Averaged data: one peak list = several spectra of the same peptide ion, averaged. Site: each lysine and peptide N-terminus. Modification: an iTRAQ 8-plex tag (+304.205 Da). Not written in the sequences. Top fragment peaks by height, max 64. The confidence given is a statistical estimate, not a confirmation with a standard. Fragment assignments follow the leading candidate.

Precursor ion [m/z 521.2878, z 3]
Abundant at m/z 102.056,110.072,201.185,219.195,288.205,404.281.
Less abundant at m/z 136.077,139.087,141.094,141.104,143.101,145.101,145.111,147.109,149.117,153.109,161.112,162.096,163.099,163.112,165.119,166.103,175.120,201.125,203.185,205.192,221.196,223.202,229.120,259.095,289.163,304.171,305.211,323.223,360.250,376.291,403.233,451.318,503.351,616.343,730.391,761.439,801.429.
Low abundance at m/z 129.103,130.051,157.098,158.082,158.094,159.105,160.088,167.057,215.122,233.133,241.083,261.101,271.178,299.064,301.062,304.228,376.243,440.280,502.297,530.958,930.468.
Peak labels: 102.056: Imm-E; 158.094: y1-NH3; 175.120: y1; 271.178: y2-NH3; 288.205: y2; 305.211: tag ion; 376.291: a1; 403.233: y3; 404.281: b1; 502.297: y4; 503.351: b2; 616.343: y5; 730.391: y6; 761.439: b4; 801.429: y7; 930.468: y8
Best hit: VVEEANNVDIR [0.99]
Monoisotopic mass: 1560.8414 Da | Share of listed intensity explained: 36% | Cleavages seen: 10 of 10 | Source protein: tRNA sulfurtransferase (thiI, P77718)

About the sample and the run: The specimen is from Escherichia coli. The technique used to fragment the peptides was HCD.